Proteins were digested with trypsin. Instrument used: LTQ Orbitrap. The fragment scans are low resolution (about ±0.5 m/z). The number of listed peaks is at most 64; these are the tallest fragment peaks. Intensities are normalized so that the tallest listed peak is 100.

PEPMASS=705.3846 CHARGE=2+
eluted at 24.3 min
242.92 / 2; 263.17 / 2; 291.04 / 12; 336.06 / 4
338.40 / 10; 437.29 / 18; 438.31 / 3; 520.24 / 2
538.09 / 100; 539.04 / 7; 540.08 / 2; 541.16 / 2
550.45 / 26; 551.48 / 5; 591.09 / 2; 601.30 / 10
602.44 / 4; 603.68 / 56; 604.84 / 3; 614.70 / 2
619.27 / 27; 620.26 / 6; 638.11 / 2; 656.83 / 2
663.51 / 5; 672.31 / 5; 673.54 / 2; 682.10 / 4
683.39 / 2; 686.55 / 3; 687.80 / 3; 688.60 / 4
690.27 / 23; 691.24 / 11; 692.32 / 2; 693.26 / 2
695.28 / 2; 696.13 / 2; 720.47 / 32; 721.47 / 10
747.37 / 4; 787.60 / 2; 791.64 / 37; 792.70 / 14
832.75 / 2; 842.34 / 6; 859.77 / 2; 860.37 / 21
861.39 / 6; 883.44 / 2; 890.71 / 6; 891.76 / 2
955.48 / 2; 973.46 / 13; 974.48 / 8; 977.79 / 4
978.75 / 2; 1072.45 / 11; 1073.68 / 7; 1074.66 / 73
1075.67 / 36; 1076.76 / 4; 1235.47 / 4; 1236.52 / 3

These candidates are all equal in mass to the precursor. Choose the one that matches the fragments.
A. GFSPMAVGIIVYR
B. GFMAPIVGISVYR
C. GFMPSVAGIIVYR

Candidate C. Matched b and y ions stand at 15 for A, 9 for B and 20 for C.

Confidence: 99%
Explained peaks: 336.06: b3, 338.40: y2, 437.29: y3, 438.31: y3 iso1, 520.24: b5, 538.09: y10²⁺, 550.45: y4, 551.48: y4 iso1, 601.30: b6-H2O, 602.44: b6-H2O iso1, 603.68: y11²⁺, 619.27: b6, 620.26: b6 iso1, 663.51: y5, 672.31: b7-H2O, 690.27: b7, 691.24: b7 iso1, 720.47: y6, 721.47: y6 iso1, 747.37: b8, 791.64: y7, 792.70: y7 iso1, 842.34: b9-H2O, 860.37: b9, 861.39: b9 iso1, 890.71: y8, 891.76: y8 iso1, 955.48: b10-H2O, 973.46: b10, 974.48: b10 iso1, 977.79: y9, 978.75: y9 iso1, 1072.45: b11, 1074.66: y10, 1075.67: y10 iso1